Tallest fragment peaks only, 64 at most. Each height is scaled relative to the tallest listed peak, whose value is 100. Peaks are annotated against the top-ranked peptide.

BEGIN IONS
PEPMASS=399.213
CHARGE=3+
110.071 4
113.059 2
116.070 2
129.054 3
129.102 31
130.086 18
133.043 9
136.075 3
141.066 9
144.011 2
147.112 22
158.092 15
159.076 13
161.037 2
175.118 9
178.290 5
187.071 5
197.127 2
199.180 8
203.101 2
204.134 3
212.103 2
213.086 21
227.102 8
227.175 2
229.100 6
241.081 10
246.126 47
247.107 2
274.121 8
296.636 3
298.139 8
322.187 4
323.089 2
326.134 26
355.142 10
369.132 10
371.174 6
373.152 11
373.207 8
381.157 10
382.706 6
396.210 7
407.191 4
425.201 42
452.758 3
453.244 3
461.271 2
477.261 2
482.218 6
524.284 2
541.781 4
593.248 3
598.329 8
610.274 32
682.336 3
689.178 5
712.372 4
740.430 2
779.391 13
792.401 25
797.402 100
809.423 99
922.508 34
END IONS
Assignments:
  147.112 y1
  461.271 y3
  598.329 y4
  712.372 y5
  809.423 y6
  922.508 y7
  274.121 b2
  129.102 y1-H2O
  130.086 y1-NH3
  792.401 y6-NH3
  396.210 y6-H2O++
  452.758 y7-H2O++
  453.244 y7-NH3++
  133.043 a1
  246.126 a2
  110.071 immonium H
Peptide candidates:
1. C[Carbamidomethyl]IIPNHEK[Carbamidomethyl]K [very weak]
2. C[Carbamidomethyl]IIPNHE[Carbamidomethyl]KK [very weak]
The peaks do not settle the modification site.
Observed mass: 1194.617 Da

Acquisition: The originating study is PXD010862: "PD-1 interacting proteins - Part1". Species of origin: Mus musculus. Experimental condition: material: CD4+ effector T cells; extract: Strep-Tactin affinity purification of PD-1 complexes. Digestion enzyme: trypsin. Spectra were acquired on Orbitrap Fusion Lumos. Fragment m/z values are singly charged equivalents where a charge could be assigned, and as recorded otherwise.